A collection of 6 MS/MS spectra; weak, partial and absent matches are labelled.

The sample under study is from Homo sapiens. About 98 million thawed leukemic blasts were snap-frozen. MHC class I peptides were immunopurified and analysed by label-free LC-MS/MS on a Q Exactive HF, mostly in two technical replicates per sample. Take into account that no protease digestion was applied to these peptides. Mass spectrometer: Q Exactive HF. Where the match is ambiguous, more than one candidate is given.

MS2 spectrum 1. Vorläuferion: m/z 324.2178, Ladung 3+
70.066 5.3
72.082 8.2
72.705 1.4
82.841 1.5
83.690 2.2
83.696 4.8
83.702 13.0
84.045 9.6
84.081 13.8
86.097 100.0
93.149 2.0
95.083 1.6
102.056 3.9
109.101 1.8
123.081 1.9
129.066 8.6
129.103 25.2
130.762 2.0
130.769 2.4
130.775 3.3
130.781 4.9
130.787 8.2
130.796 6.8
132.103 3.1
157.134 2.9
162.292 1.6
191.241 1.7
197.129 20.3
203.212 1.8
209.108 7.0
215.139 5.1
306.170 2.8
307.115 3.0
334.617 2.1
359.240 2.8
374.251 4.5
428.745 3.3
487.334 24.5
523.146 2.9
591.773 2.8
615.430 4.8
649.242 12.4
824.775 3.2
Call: unassigned
Observed mass: 969.632 Da

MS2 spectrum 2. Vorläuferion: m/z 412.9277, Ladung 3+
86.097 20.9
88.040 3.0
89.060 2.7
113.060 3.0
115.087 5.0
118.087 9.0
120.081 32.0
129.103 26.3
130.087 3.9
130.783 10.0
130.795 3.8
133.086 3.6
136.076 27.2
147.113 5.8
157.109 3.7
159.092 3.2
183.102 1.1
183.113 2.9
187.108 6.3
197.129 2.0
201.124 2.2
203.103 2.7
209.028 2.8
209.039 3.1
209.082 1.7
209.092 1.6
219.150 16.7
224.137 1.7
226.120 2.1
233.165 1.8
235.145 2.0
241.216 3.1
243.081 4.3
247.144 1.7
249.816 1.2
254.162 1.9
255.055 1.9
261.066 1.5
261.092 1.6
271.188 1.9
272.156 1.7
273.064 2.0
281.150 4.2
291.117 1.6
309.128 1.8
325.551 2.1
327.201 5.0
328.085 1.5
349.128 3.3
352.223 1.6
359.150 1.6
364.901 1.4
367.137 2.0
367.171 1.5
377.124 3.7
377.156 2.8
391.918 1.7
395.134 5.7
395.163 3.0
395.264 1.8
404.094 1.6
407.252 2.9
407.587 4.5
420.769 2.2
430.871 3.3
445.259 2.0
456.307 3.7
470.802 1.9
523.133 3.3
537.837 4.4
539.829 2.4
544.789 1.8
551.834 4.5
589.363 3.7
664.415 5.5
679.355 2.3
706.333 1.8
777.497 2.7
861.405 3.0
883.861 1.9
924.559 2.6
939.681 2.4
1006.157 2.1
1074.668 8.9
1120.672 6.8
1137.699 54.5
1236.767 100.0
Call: RRFIKRVYV, favoured, 80%
Observed mass: 1235.761 Da
What each peak is: L/I immonium at 86.097 | y1 at 118.087 | F immonium at 120.081 | Y immonium at 136.076 | b2²⁺ at 157.109 | y2 at 281.150 | precursor-NH3³⁺ at 407.252 | b6-NH3²⁺ at 420.769 | b8-NH3²⁺ at 551.834 | y5 at 664.415 | y6 at 777.497 | y7 at 924.559 | precursor at 1236.767

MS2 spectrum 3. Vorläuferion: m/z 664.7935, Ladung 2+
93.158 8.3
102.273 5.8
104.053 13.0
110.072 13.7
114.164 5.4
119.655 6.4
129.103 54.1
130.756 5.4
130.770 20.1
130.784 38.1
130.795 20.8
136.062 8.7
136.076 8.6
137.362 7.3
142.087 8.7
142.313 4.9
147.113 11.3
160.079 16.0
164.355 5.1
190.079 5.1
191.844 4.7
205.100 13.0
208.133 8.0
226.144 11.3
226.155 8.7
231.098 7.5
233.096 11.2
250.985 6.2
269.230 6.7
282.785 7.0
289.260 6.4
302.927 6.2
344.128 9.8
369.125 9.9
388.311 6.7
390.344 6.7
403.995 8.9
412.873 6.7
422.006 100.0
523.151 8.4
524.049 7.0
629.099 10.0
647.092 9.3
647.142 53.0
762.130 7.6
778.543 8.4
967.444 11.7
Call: no confident match
Observed mass: 1327.572 Da

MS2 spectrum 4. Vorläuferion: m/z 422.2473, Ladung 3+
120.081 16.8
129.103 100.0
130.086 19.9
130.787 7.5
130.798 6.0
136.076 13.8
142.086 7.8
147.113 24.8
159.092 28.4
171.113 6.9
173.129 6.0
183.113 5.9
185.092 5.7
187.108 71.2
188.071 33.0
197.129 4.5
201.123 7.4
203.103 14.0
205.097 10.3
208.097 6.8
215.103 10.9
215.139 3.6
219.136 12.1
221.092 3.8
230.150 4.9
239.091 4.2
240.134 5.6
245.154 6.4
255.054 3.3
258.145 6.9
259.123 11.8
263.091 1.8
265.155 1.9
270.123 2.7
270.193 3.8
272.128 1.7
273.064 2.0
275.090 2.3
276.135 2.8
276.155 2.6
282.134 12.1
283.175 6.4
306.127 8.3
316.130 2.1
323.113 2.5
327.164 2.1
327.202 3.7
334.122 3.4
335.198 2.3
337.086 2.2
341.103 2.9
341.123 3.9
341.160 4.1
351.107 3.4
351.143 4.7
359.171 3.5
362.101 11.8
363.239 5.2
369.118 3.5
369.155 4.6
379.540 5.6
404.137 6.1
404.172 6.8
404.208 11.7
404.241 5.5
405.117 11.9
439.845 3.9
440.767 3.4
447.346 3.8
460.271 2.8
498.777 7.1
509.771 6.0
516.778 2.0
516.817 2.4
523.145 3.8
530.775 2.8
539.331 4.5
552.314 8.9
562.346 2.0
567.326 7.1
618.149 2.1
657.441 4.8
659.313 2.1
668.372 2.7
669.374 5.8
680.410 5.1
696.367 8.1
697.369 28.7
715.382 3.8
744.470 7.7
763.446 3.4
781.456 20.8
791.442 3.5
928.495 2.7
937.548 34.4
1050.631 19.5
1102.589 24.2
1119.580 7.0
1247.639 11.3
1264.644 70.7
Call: DVIGVTKGKGYK, secure, 99%
Matched intensity: 37%
Species: Homo sapiens
Observed mass: 1263.720 Da
Order not shown by the fragments: D1-V2, G8-Y11
What each peak is: y1-H2O at 129.103 | y1-NH3 at 130.086 | Y immonium at 136.076 | y1 at 147.113 | a2 at 187.108 | b2 at 215.103 | GVT-H2O internal at 240.134 | GVT internal at 258.145 | y8²⁺ at 440.767 | y9-H2O²⁺ at 460.271 | y10-H2O²⁺ at 516.817 | y5 at 552.314 | y6 at 680.410 | y7-H2O at 763.446 | y7 at 781.456 | y9 at 937.548 | y10 at 1050.631

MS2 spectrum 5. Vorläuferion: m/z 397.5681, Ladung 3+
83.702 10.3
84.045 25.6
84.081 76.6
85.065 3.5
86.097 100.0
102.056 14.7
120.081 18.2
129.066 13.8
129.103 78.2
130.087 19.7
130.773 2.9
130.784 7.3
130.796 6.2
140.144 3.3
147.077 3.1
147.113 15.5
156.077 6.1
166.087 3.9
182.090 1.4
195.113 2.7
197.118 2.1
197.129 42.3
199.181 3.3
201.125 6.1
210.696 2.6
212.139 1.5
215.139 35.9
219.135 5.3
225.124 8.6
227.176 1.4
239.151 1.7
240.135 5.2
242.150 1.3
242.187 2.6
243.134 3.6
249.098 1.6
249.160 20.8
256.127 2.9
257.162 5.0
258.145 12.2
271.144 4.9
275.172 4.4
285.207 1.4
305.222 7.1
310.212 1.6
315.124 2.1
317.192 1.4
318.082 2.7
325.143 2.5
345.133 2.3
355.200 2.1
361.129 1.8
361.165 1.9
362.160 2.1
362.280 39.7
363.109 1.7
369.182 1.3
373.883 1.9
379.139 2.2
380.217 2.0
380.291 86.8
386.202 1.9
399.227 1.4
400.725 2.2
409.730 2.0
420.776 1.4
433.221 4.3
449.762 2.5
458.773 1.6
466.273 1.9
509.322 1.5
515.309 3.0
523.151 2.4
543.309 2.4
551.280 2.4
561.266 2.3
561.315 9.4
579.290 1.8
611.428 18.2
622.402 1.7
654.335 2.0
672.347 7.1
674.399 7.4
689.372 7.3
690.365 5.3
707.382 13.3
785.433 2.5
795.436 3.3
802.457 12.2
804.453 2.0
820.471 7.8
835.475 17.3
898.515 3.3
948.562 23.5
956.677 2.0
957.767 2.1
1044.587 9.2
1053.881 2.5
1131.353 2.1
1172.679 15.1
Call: EIIKRFEQK, secure, 98%
Matched intensity: 54%
Observed mass: 1189.682 Da
Order not shown by the fragments: E1-I2, F6-E7
What each peak is: E-H2O immonium at 84.045 | K-NH3 immonium at 84.081 | L/I immonium at 86.097 | a1 at 102.056 | F immonium at 120.081 | y1-H2O at 129.103 | y1-NH3 at 130.087 | y1 at 147.113 | a2 at 215.139 | b2-H2O at 225.124 | b2 at 243.134 | y2-H2O at 257.162 | y2-NH3 at 258.145 | y2 at 275.172 | y3-H2O at 386.202 | y6-NH3²⁺ at 409.730 | RFE internal at 433.221 | b7-H2O²⁺ at 449.762 | b7²⁺ at 458.773 | y7-NH3²⁺ at 466.273 | y4 at 551.280 | KRFE internal at 561.315 | b5-H2O at 622.402 | y5-H2O at 689.372 | y5-NH3 at 690.365 | y5 at 707.382 | y6 at 835.475 | b7-H2O at 898.515 | y7 at 948.562 | b8 at 1044.587

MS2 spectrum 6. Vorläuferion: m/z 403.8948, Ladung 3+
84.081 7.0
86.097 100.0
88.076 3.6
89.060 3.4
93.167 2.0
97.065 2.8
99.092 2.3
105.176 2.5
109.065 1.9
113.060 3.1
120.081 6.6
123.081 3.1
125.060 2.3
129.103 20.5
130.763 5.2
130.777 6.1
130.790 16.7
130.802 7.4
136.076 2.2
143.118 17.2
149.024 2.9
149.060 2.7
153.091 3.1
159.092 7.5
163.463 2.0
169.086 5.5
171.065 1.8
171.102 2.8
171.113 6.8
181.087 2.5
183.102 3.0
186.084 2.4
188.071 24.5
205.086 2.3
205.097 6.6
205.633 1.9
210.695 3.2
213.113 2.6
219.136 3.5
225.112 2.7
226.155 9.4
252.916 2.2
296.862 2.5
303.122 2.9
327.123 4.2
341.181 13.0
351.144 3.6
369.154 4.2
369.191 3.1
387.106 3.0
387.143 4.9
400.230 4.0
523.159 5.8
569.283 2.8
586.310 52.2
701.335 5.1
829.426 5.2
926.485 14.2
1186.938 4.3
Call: LGIPKDPRQW, secure, 98%
Matched intensity: 55%
Species: Homo sapiens
Observed mass: 1208.663 Da
Order not shown by the fragments: L1-G2, P7-Q9
What each peak is: K-NH3 immonium at 84.081 | L/I immonium at 86.097 | a2 at 143.118 | W immonium at 159.092 | b2 at 171.113 | y1 at 205.097 | PK internal at 226.155 | PKD internal at 341.181 | DPR internal at 369.191 | y4-NH3 at 569.283 | y4 at 586.310 | y5 at 701.335 | y6 at 829.426 | y7 at 926.485